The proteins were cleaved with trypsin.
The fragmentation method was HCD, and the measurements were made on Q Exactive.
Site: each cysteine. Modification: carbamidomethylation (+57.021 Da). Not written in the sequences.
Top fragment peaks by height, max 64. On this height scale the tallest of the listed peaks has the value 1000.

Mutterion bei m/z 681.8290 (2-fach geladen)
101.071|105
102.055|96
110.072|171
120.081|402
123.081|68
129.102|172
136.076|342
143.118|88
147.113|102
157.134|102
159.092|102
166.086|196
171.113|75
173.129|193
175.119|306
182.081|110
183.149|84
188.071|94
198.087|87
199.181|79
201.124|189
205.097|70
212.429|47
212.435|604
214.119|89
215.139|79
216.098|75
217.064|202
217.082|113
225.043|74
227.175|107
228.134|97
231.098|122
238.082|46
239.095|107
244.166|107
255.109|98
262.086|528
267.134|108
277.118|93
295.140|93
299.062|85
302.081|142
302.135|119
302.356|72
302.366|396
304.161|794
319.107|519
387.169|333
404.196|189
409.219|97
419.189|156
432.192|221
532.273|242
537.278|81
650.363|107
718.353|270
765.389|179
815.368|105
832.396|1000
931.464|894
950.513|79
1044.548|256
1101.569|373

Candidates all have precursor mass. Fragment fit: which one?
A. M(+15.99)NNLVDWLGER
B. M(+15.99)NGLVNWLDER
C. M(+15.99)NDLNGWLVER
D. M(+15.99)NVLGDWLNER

B fits best. b and y ions matched to peaks: 4 for A, 12 for B, 4 for C and 5 for D.

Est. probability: 99%
Ion assignments: y1 (175.119); y2 (304.161); y3 (419.189); y4 (532.273); y5 (718.353); y6 (832.396); y7 (931.464); y8 (1044.548); y9 (1101.569); b2 (262.086); b3 (319.107); b4 (432.192); y6-17 (815.368); b2-64 (198.087); b3-64 (255.109); b3-17 (302.081); a4 (404.196); internal GL-28 (143.118); internal GL (171.113); internal VN (214.119); imm. E (102.055); imm. W (159.092)